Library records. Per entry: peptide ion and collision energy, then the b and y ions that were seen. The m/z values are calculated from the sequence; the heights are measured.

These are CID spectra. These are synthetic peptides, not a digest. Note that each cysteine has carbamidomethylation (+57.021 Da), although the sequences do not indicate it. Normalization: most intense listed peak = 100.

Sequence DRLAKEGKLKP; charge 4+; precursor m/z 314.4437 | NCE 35
116.071 = 30 [y1]
122.586 = 1 [y2^2+]
136.571 = 1 [b2^2+]
179.128 = 12 [y3^2+]
193.113 = 1 [b3^2+]
195.455 = 9 [b5^3+]
224.474 = 1 [y6^3+]
228.632 = 1 [b4^2+]
243.176 = 6 [y4^2+]
244.166 = 12 [y2]
257.477 = 1 [b7^3+]
267.173 = 2 [y7^3+]
271.687 = 95 [y5^2+]
272.135 = 53 [b2]
290.852 = 14 [y8^3+]
292.679 = 3 [b5^2+]
300.175 = 7 [b8^3+]
328.546 = 11 [y9^3+]
336.208 = 5 [y6^2+]
337.870 = 5 [b9^3+]
357.201 = 100 [b6^2+]
357.250 = 100 [y3]
380.568 = 98 [b10^3+]
380.580 = 98 [y10^3+]
385.219 = 36 [b3]
400.255 = 23 [y7^2+]
435.774 = 7 [y8^2+]
449.759 = 18 [b8^2+]
456.257 = 33 [b4]
485.345 = 1 [y4]
492.316 = 2 [y9^2+]
506.301 = 8 [b9^2+]
542.366 = 1 [y5]
584.352 = 6 [b5]
671.409 = 1 [y6]
713.394 = 1 [b6]

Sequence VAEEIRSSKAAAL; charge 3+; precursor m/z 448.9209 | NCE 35
132.102 = 1 [y1]
171.113 = 9 [b2]
203.139 = 1 [y2]
237.158 = 1 [y5^2+]
274.176 = 1 [y3]
300.155 = 1 [b3]
324.190 = 1 [y7^2+]
345.213 = 1 [y4]
349.695 = 1 [b6^2+]
393.211 = 1 [b7^2+]
402.240 = 2 [y8^2+]
429.198 = 2 [b4]
436.727 = 1 [b8^2+]
458.782 = 10 [y9^2+]
473.308 = 1 [y5]
523.304 = 12 [y10^2+]
536.293 = 1 [b10^2+]
542.282 = 1 [b5]
560.340 = 1 [y6]
571.812 = 1 [b11^2+]
587.825 = 100 [y11^2+]
607.330 = 7 [b12^2+]
623.344 = 46 [y12^2+]
647.372 = 1 [y7]
698.383 = 1 [b6]
785.415 = 1 [b7]
803.473 = 1 [y8]
872.447 = 1 [b8]
916.557 = 1 [y9]
1045.600 = 1 [y10]

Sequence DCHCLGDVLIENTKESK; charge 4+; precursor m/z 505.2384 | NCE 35
147.113 = 1 [y1]
182.097 = 1 [y3^2+]
198.115 = 1 [y5^3+]
207.066 = 1 [b3^2+]
234.145 = 6 [y2]
236.129 = 1 [y6^3+]
246.145 = 1 [y4^2+]
276.065 = 1 [b2]
279.143 = 1 [y7^3+]
316.838 = 1 [y8^3+]
343.623 = 5 [b5^2+]
353.690 = 1 [y6^2+]
354.533 = 8 [y9^3+]
363.187 = 2 [y3]
372.134 = 6 [b6^2+]
387.556 = 7 [y10^3+]
413.124 = 3 [b3]
418.211 = 5 [y7^2+]
425.898 = 1 [y11^3+]
429.647 = 18 [b7^2+]
474.753 = 66 [y8^2+]
479.181 = 32 [b8^2+]
482.600 = 3 [y13^3+]
491.282 = 4 [y4]
531.295 = 100 [y9^2+]
535.723 = 8 [b9^2+]
535.943 = 8 [y14^3+]
552.589 = 1 [b14^3+]
573.154 = 2 [b4]
580.830 = 20 [y10^2+]
592.265 = 4 [b10^2+]
592.330 = 4 [y5]
595.603 = 1 [b15^3+]
624.614 = 3 [b16^3+]
634.973 = 3 [y16^3+]
638.343 = 13 [y11^2+]
656.787 = 4 [b11^2+]
666.854 = 28 [y12^2+]
686.238 = 3 [b5]
706.373 = 2 [y6]
713.808 = 2 [b12^2+]
723.396 = 1 [y13^2+]
743.260 = 4 [b6]
764.332 = 1 [b13^2+]
803.411 = 1 [y14^2+]
828.379 = 4 [b14^2+]
835.416 = 2 [y7]
858.287 = 9 [b7]
892.901 = 1 [b15^2+]
948.500 = 1 [y8]
951.956 = 1 [y16^2+]
957.355 = 5 [b8]
1061.584 = 1 [y9]
1070.439 = 1 [b9]

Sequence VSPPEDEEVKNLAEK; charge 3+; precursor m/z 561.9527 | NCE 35
187.108 = 8 [b2]
276.155 = 1 [y2]
284.160 = 1 [b3]
347.193 = 1 [y3]
351.711 = 1 [y6^2+]
401.245 = 3 [y7^2+]
460.277 = 1 [y4]
465.766 = 1 [y8^2+]
510.256 = 1 [b5]
530.288 = 2 [y9^2+]
555.769 = 1 [b10^2+]
574.320 = 1 [y5]
587.801 = 1 [y10^2+]
612.791 = 1 [b11^2+]
625.283 = 1 [b6]
652.322 = 1 [y11^2+]
669.333 = 1 [b12^2+]
700.849 = 9 [y12^2+]
702.414 = 1 [y6]
704.851 = 1 [b13^2+]
749.375 = 100 [y13^2+]
754.325 = 1 [b7]
769.373 = 1 [b14^2+]
792.891 = 11 [y14^2+]
801.483 = 1 [y7]
883.368 = 1 [b8]
930.525 = 1 [y8]
982.436 = 1 [b9]
1059.568 = 1 [y9]
1110.531 = 1 [b10]
1224.574 = 1 [b11]
1400.690 = 1 [y12]

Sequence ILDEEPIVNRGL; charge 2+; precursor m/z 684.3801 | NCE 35
227.175 = 12 [b2]
336.214 = 1 [y6^2+]
459.267 = 88 [y4]
471.245 = 18 [b4]
513.783 = 1 [y9^2+]
558.336 = 60 [y5]
571.296 = 8 [y10^2+]
600.288 = 86 [b5]
618.833 = 20 [b11^2+]
627.838 = 17 [y11^2+]
671.420 = 7 [y6]
697.340 = 7 [b6]
768.473 = 100 [y7]
810.424 = 26 [b7]
897.515 = 52 [y8]
909.493 = 39 [b8]
1023.536 = 6 [b9]
1026.558 = 22 [y9]
1141.585 = 85 [y10]
1179.637 = 1 [b10]
1236.658 = 1 [b11]
1254.669 = 3 [y11]

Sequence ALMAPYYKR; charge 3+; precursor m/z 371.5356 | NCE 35
175.119 = 1 [y1]
185.128 = 9 [b2]
303.214 = 3 [y2]
315.174 = 1 [y4^2+]
316.169 = 1 [b3]
363.700 = 3 [y5^2+]
387.206 = 1 [b4]
399.219 = 8 [y6^2+]
464.739 = 100 [y7^2+]
484.259 = 2 [b5]
521.281 = 2 [y8^2+]
629.341 = 1 [y4]
647.322 = 1 [b6]
726.393 = 1 [y5]
797.430 = 1 [y6]

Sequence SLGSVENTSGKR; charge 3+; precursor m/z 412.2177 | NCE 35
152.111 = 1 [y2^2+]
175.119 = 2 [y1]
201.123 = 100 [b2]
224.137 = 1 [y4^2+]
258.145 = 7 [b3]
274.661 = 1 [y5^2+]
303.214 = 1 [y2]
331.683 = 3 [y6^2+]
345.177 = 7 [b4]
360.235 = 1 [y3]
444.245 = 3 [b5]
489.254 = 23 [y9^2+]
548.315 = 1 [y5]
573.288 = 1 [b6]
574.307 = 7 [y11^2+]
662.358 = 1 [y6]
687.331 = 1 [b7]
788.378 = 1 [b8]
791.401 = 1 [y7]
875.411 = 1 [b9]
890.469 = 1 [y8]

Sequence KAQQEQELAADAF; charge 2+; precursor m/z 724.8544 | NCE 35
237.123 = 4 [y2]
328.198 = 2 [b3]
352.150 = 6 [y3]
357.182 = 1 [b6^2+]
423.187 = 6 [y4]
456.257 = 2 [b4]
478.246 = 4 [b8^2+]
494.225 = 9 [y5]
513.764 = 16 [b9^2+]
549.283 = 21 [b10^2+]
585.299 = 11 [b5]
606.796 = 92 [b11^2+]
607.309 = 92 [y6]
642.315 = 100 [b12^2+]
713.358 = 6 [b6]
736.351 = 1 [y7]
842.400 = 9 [b7]
864.410 = 2 [y8]
955.484 = 28 [b8]
993.452 = 1 [y9]
1026.521 = 33 [b9]
1097.559 = 26 [b10]
1121.511 = 2 [y10]
1212.585 = 8 [b11]
1249.570 = 1 [y11]
1283.623 = 1 [b12]
1320.607 = 1 [y12]